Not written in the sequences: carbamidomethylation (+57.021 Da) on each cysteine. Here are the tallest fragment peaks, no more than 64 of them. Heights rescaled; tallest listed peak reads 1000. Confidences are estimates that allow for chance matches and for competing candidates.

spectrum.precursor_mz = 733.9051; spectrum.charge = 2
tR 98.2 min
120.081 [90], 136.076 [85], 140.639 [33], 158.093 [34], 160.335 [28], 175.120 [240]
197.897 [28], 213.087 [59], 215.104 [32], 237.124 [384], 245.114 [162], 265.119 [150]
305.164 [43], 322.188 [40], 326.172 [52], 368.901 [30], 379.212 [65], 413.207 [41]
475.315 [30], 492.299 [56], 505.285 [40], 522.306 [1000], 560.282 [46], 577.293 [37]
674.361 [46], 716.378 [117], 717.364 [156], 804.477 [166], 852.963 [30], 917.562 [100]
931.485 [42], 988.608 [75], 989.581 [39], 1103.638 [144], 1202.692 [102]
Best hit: TYVDALAQILGFR
ID confidence: almost certain
Also possible: -
Chemical formula: C68H107N17O19
Monoisotopic mass: 1465.7929 Da
Precursor error: +1.9 ppm
Intensity explained: 50%
Bonds covered: 9 of 12
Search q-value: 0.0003
Peak annotations:
120.081 [90] <imm. F>, 136.076 [85] <imm. Y>, 140.639 [33] <?>, 158.093 [34] <y(1)-NH3>, 160.335 [28] <?>, 175.120 [240] <y(1)>
197.897 [28] <?>, 213.087 [59] <?>, 215.104 [32] <internal VD>, 237.124 [384] <a(2)>, 245.114 [162] <?>, 265.119 [150] <b(2)>
305.164 [43] <y(2)-NH3>, 322.188 [40] <y(2)>, 326.172 [52] <?>, 368.901 [30] <?>, 379.212 [65] <y(3)>, 413.207 [41] <?>
475.315 [30] <?>, 492.299 [56] <y(4)>, 505.285 [40] <?>, 522.306 [1000] <?>, 560.282 [46] <?>, 577.293 [37] <?>
674.361 [46] <?>, 716.378 [117] <b(7)-H2O>, 717.364 [156] <?>, 804.477 [166] <y(7)>, 852.963 [30] <?>, 917.562 [100] <y(8)>
931.485 [42] <?>, 988.608 [75] <y(9)>, 989.581 [39] <?>, 1103.638 [144] <y(10)>, 1202.692 [102] <y(11)>

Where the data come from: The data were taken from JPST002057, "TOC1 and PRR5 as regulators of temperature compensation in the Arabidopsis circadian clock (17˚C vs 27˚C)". Sample origin: Arabidopsis thaliana. For digestion, trypsin was used. Spectra were recorded on Orbitrap Exploris 480 using HCD fragmentation.